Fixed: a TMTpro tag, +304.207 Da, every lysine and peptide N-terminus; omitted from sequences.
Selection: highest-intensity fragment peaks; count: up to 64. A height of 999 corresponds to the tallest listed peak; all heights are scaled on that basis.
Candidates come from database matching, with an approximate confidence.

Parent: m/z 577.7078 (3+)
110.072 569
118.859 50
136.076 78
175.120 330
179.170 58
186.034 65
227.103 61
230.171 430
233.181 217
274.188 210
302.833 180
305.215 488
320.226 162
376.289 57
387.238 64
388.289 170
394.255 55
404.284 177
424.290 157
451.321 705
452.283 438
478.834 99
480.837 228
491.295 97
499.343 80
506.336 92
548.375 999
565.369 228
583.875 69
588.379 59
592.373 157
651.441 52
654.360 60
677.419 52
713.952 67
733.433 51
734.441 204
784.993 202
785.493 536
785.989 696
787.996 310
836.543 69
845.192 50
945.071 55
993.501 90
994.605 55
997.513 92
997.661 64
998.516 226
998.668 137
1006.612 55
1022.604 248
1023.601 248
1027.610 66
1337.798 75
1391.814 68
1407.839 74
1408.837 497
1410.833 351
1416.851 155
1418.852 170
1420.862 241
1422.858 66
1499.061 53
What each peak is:
- 305.215: whole tag
- 424.290: a1
- 451.321: y1
- 452.283: b1
- 499.343: b3²⁺
- 548.375: y2
- 565.369: b2
- 583.875: y5²⁺
- 592.373: b5²⁺
- 677.419: y3
- 734.441: y4
Suggested sequence: FLKGEPK (99%)
PTMs: only the fixed ones | Molecular formula: C63[13C]21H138N12[15N]6O19 | Calculated monoisotopic mass: 1730.0912 Da | Explained intensity: 29% | Bond coverage: 6 of 6 | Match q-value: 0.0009 | Precursor neutral mass: 1730.102 Da

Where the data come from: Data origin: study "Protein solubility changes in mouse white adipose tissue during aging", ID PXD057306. The sample derives from Mus musculus. Proteins were proteolysed with trypsin. Instrument and fragmentation method: Q Exactive HF, HCD.